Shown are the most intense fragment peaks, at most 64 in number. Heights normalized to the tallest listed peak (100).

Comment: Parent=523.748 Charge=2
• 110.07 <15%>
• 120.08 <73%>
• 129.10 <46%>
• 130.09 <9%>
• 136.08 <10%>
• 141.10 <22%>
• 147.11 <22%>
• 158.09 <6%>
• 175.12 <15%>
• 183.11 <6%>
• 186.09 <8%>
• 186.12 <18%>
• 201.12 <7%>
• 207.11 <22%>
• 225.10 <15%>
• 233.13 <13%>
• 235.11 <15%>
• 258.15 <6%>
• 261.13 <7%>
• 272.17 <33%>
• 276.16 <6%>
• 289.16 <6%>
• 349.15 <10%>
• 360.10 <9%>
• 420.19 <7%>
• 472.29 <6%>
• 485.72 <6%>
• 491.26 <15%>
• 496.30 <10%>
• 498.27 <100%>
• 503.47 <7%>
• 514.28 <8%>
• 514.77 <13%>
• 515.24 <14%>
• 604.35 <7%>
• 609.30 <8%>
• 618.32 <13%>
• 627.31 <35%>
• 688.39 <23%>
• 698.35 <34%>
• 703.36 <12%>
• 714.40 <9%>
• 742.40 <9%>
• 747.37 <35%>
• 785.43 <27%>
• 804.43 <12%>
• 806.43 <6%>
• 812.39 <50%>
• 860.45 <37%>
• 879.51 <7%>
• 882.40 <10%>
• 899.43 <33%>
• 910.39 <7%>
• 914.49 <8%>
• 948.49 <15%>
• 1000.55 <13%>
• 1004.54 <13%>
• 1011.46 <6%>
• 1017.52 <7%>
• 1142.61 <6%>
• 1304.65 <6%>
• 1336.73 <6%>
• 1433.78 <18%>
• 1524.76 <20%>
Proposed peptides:
  FSNAEPEPR: 99%
Mods: none | Chemical formula: C45H67N13O16 | Intensity explained: 44% | Precursor neutral mass: 1045.481 Da | Order not fixed by the main ion series: P6-E7
Fragment annotation: y1 (175.12) | y2 (272.17) | y4 (498.27) | y5 (627.31) | y6 (698.35) | y7 (812.39) | y8 (899.43) | b2 (235.11) | b3 (349.15) | b4 (420.19) | y1-NH3 (158.09) | y5-H2O (609.30) | y8-NH3 (882.40) | a2 (207.11) | precursor-NH3²⁺ (515.24) | internal NA (186.09) | Imm-F (120.08)

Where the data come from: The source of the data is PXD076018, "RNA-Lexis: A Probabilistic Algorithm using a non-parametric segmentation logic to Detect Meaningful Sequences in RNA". In terms of species, the sample is from Homo sapiens. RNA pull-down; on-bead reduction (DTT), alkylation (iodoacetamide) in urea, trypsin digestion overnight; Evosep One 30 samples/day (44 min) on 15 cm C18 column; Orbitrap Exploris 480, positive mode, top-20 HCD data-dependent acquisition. Enzymatic digestion was performed using trypsin. Instrument: Orbitrap Exploris 480. These are deconvoluted peaks, so an ion of higher charge, the precursor included, can appear at its 1+ m/z.